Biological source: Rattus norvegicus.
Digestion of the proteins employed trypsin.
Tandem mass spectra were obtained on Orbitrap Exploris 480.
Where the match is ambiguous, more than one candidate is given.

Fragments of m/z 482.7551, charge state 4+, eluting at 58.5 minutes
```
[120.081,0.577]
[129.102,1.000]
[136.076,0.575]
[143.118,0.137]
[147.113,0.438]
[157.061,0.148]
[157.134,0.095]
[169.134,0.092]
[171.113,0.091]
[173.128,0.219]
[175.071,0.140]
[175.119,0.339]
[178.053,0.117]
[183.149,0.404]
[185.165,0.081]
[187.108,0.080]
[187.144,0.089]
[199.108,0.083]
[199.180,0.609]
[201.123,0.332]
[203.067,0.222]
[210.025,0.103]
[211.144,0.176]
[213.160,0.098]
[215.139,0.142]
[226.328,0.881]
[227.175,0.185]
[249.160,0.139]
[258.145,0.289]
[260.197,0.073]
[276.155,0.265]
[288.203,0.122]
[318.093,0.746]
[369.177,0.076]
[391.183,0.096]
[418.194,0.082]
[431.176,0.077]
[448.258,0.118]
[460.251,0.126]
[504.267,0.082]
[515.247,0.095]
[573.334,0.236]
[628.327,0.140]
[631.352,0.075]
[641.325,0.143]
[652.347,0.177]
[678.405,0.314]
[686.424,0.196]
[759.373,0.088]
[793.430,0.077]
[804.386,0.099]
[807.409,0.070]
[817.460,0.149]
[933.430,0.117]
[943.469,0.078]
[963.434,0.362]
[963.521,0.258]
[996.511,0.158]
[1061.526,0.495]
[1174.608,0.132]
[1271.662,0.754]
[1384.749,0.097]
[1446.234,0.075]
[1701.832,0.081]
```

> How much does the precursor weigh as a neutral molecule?
1926.991 Da, the result of (m/z minus 1.00728) times 4.

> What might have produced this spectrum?
ILSDDIPIKEYHIDEK
Match confidence: 0.99

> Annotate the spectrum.
y(1)-H2O	129.102
imm. Y	136.076
y(1)	147.113
a(2)	199.180
b(2)	227.175
y(2)-H2O	258.145
y(2)	276.155
int SDD	318.093
y(3)	391.183
int LSDD	431.176
y(4)	504.267
y(5)	641.325
y(6)	804.386
y(7)	933.430
y(8)	1061.526
y(9)	1174.608
y(10)	1271.662
y(11)	1384.749
y(14)	1701.832

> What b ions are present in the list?
b2.

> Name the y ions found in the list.
y1, y2, y3, y4, y5, y6, y7, y8, y9, y10, y11 and y14.

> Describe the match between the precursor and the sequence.
From the calculated m/z, 482.7557, an error of -1.3 ppm follows.